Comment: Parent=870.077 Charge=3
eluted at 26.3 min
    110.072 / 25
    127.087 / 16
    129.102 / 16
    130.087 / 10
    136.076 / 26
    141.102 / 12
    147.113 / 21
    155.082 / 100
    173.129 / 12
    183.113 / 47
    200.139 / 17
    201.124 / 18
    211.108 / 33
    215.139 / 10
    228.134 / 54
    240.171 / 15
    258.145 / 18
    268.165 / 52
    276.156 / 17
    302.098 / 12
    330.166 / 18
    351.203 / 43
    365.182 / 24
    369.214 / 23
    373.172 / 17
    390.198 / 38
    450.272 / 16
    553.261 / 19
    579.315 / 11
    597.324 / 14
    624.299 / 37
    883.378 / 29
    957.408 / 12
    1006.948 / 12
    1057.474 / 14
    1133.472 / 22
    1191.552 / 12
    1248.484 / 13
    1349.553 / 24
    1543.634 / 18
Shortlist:
1. LNPGLTVEIQGHTDSYGSDAYNEK 0.99
Share of listed intensity explained: 87% | Cleavages seen: 13 of 23 | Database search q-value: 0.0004 | Residues whose order the peaks leave open: L1-N2, P3-L5, E8-Q10, G11-H12, T13-D14, S15-Y16, G17-D19
What each peak is: 110.07: H immonium, 127.09: int. PG-CO, 129.10: y1-H2O, 130.09: y1-NH3, 136.08: Y immonium, 147.11: y1, 155.08: int. PG, 173.13: int. TV-CO, 183.11: int. TV-H2O, 200.14: a2, 201.12: int. TV, 211.11: b2-NH3, 215.14: int. LT, 228.13: b2, 258.15: y2-H2O, 268.17: int. PGL, 276.16: y2, 330.17: int. TVE, 365.18: b4-NH3, 369.21: int. PGLT, 373.17: y3-NH3, 390.20: y3, 553.26: y4, 579.32: b6-NH3, 597.32: int. PGLTVE, 624.30: y5, 883.38: y8, 957.41: y17++, 1006.95: y18++, 1057.47: y19++, 1133.47: y10, 1349.55: y12, 1543.63: y14

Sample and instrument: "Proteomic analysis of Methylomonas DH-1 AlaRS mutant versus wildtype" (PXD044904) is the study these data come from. Origin (species): Methylomonas sp. Experimental condition: strain: DH-1; material: cells; medium: nitrate mineral salts medium with 20% methane. Protein digestion was performed with trypsin. Instrument: Q Exactive Plus; fragmentation: HCD.